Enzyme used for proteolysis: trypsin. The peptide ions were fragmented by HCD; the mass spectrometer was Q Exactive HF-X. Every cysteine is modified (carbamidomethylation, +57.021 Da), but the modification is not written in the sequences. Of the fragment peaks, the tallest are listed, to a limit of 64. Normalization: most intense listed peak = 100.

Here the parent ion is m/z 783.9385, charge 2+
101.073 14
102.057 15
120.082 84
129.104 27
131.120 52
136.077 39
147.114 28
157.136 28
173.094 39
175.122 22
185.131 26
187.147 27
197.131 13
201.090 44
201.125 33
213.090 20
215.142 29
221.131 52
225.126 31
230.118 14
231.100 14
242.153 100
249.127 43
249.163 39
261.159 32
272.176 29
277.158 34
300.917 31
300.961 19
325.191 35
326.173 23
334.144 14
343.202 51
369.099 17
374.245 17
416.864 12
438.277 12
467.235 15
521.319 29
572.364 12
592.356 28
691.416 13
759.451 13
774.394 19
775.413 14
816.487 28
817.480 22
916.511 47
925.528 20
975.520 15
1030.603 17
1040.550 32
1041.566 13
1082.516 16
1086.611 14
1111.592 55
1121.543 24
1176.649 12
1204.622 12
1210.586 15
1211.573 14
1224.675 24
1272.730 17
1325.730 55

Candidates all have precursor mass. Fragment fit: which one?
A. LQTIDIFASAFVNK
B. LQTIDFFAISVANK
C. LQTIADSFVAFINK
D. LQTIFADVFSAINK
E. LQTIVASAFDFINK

C.

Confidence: 99%
Peak annotations: 147.114 (y1); 261.159 (y2); 374.245 (y3); 521.319 (y4); 592.356 (y5); 691.416 (y6); 925.528 (y8); 1040.550 (y9); 1111.592 (y10); 1224.675 (y11); 1325.730 (y12); 242.153 (b2); 343.202 (b3); 975.520 (b9); 129.104 (y1-H2O); 225.126 (b2-NH3); 325.191 (b3-H2O); 326.173 (b3-NH3); 438.277 (b4-H2O); 101.073 (Q immonium); 120.082 (F immonium)